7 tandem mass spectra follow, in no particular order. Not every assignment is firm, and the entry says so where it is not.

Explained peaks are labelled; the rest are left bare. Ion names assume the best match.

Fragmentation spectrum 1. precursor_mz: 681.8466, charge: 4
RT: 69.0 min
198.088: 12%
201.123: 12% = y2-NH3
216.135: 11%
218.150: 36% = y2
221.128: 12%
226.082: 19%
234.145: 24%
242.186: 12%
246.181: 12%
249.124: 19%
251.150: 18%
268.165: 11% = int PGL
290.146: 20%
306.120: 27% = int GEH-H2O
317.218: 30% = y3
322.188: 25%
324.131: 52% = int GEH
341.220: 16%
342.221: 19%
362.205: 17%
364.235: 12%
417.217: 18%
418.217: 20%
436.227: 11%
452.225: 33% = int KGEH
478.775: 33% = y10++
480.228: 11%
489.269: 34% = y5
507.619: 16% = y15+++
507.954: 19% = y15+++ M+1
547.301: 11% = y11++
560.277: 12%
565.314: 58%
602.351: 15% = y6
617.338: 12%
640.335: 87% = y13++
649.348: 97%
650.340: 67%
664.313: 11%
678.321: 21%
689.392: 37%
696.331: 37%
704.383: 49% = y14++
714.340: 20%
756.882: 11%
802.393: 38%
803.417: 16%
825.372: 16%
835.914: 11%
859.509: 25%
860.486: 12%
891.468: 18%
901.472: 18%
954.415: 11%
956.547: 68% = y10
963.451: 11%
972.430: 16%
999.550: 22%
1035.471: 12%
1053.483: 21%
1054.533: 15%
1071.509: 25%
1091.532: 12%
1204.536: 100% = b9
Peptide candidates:
* [Acetyl]-LFC[Carbamidomethyl]SEYHPKIKGEHPGLSIGDVAK [fairly high]
Modifications: acetylation on the N-terminus and carbamidomethylation on C3 | Organism: Homo sapiens | Stretches of unproven order: L1-K9, G12-E13, P15-S18, G20-D21, A23-K24

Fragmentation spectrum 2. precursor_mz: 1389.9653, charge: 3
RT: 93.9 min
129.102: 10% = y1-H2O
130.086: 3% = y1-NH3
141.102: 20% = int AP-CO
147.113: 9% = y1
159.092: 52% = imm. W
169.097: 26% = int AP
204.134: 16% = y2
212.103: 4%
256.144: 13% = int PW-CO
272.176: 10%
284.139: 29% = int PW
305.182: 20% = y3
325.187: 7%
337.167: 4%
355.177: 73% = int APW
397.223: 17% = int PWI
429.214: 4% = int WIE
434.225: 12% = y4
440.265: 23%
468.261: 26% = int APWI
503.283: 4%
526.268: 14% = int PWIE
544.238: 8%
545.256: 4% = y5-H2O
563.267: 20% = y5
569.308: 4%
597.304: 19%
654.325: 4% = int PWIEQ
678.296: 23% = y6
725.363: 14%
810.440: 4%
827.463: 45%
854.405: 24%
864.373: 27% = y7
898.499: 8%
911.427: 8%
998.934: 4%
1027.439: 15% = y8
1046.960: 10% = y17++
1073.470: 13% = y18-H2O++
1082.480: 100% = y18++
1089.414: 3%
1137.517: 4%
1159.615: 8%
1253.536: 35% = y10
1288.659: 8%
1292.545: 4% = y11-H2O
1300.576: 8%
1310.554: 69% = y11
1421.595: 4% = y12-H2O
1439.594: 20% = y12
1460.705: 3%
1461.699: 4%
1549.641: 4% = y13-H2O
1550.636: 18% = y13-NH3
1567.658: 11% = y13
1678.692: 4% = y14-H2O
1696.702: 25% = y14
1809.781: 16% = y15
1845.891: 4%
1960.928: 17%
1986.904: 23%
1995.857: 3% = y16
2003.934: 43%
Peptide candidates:
* [Gln->pyro-Glu]-QFVRFDSDAASQRMEPRAPWIEQEGPEYWDEETGK [high]
Modifications: cyclisation to pyroglutamate on the N-terminus | Stretches of unproven order: Q1-R17, P26-E27

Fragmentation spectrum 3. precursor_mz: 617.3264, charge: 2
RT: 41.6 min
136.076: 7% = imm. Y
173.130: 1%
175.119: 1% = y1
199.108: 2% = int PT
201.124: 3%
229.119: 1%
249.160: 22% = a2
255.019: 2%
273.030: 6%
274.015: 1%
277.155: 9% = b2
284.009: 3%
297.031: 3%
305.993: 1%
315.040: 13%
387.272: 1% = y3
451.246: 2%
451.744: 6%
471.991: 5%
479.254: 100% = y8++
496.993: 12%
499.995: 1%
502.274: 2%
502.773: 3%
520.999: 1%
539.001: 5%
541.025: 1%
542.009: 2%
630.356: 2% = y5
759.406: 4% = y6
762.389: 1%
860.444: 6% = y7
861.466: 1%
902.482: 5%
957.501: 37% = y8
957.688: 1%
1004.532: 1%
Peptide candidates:
* YIPTQ[Deamidated]QDVLR [low]
* YLPTQ[Deamidated]QDVLR [low]
The I/L forms fit the peaks equally well.

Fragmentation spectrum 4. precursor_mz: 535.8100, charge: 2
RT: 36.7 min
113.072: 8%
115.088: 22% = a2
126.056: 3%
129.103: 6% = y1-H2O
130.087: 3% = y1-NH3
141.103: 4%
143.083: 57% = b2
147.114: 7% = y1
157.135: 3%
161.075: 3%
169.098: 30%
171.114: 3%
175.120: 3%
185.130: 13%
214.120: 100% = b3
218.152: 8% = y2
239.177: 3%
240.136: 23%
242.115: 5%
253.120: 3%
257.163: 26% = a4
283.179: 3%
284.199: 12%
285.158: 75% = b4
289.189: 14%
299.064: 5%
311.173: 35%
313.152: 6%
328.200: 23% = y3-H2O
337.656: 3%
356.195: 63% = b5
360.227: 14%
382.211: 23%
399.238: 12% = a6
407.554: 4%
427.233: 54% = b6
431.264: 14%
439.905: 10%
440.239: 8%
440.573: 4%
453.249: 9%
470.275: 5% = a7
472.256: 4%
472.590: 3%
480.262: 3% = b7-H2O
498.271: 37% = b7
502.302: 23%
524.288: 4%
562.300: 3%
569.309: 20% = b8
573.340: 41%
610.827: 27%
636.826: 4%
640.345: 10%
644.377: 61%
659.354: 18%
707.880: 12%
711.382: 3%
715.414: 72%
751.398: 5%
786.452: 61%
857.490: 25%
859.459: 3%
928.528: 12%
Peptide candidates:
* AAAAAAAARQAK [high]
Modifications: none | Stretches of unproven order: R9-Q10

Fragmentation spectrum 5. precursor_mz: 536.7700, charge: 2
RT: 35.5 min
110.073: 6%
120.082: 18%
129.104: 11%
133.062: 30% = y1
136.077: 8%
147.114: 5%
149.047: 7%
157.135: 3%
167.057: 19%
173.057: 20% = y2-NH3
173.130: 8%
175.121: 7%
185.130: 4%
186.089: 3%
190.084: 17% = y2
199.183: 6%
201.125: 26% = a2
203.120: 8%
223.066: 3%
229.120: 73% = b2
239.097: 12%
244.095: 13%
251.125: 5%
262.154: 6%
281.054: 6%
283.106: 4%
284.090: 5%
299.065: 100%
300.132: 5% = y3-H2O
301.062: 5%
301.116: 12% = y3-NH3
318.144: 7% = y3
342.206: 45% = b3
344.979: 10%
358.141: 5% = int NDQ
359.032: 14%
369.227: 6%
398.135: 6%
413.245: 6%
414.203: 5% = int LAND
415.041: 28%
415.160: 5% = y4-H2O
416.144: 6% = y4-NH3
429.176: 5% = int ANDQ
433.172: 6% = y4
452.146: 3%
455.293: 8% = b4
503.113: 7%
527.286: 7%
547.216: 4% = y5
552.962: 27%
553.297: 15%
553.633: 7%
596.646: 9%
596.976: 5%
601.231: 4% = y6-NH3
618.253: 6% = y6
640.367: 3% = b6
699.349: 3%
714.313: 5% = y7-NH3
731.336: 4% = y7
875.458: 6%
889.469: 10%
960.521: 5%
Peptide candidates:
* VEILANDQGN [low]
* VEIIANDQGN [low]
The I/L forms fit the peaks equally well.

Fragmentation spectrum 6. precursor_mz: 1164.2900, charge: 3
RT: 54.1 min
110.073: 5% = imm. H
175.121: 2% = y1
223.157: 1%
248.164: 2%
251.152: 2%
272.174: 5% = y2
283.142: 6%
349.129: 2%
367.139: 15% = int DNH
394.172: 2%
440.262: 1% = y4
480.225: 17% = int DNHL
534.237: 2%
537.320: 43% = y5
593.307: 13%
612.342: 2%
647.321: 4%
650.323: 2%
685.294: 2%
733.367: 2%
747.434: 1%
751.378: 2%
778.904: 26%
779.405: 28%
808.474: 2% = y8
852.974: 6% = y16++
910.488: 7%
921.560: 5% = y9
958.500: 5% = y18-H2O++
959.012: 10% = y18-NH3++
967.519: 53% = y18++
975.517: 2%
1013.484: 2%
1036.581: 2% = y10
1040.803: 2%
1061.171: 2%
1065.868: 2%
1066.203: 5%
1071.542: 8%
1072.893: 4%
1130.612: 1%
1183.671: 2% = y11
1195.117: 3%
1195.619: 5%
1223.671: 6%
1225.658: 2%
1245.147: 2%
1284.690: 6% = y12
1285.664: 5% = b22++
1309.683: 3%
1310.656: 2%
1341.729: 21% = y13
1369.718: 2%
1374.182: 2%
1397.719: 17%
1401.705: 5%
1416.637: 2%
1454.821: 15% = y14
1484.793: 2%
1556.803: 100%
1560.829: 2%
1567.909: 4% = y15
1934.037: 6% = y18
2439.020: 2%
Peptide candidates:
* [Acetyl]-TIKVYEGERPLTKDNHLLGTFDLTGIPPAPR [fairly high]
Modifications: acetylation on the N-terminus | Organism: Homo sapiens | Stretches of unproven order: T1-K13, D14-N15, T24-I26, P28-A29

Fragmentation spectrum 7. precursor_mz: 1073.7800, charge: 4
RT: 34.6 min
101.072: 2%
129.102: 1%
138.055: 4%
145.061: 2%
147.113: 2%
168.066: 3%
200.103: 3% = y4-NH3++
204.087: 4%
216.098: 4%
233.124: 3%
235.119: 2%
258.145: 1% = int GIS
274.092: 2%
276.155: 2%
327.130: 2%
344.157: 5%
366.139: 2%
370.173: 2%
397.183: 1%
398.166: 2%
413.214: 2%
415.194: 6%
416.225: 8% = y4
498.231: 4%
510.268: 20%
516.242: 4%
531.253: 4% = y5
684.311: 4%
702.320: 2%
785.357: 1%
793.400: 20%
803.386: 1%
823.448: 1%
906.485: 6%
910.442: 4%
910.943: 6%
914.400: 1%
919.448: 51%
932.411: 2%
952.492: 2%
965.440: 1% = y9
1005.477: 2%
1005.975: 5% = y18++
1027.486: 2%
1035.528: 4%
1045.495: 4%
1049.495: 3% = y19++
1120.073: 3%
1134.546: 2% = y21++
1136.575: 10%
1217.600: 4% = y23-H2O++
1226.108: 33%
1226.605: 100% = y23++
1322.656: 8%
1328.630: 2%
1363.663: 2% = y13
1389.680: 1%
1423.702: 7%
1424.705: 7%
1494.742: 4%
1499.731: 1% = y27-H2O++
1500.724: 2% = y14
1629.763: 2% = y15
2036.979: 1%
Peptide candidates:
* EGIYKVEIDTKSYWKALGISPFHEHAEVVFTAN[Deamidated]DSGPR [fairly high]
Modifications: deamidation on N33 | Organism: Homo sapiens | Stretches of unproven order: E1-K15, A16-L17, G18-I19, P21-H23, A26-V29, F30-N33, S35-R38

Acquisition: Species: Homo sapiens. Fragmentation: HCD.